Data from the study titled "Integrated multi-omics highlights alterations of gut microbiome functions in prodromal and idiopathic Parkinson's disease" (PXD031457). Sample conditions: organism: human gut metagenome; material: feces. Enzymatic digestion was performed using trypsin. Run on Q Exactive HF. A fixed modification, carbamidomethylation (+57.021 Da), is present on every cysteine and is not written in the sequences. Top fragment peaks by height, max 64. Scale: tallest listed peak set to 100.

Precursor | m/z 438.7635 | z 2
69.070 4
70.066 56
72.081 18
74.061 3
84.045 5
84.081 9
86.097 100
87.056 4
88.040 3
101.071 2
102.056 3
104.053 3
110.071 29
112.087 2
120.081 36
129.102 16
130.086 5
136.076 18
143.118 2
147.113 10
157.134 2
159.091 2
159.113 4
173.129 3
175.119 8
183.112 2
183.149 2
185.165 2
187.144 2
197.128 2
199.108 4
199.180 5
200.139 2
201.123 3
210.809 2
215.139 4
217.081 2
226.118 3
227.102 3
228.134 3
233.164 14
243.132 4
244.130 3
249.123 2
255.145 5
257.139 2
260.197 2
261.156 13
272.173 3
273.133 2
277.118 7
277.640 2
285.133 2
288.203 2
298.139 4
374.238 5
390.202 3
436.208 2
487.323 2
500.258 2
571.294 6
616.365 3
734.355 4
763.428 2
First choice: IFEILNK (90%)
Mods: none | Calculated monoisotopic mass: 875.5117 Da | Error: +0.9 ppm | Explained intensity: 53% | Cleavages seen: 6 of 6 | Observed mass: 875.512 Da
Fragment assignments:
* 86.097 = imm. L/I
* 120.081 = imm. F
* 129.102 = y1-H2O
* 233.164 = a2
* 261.156 = b2
* 147.113 = y1
* 84.081 = imm. K-NH3
* 277.118 = int. FE
* 374.238 = y3
* 84.045 = imm. E-H2O
* 130.086 = y1-NH3
* 243.132 = int. EI
* 215.139 = int. EI-CO
* 87.056 = imm. N
* 390.202 = b3
* 102.056 = imm. E
* 228.134 = int. LN
* 244.130 = y2-NH3
* 616.365 = b5
* 763.428 = y6
* 249.123 = int. FE-CO
* 487.323 = y4
* 200.139 = int. LN-CO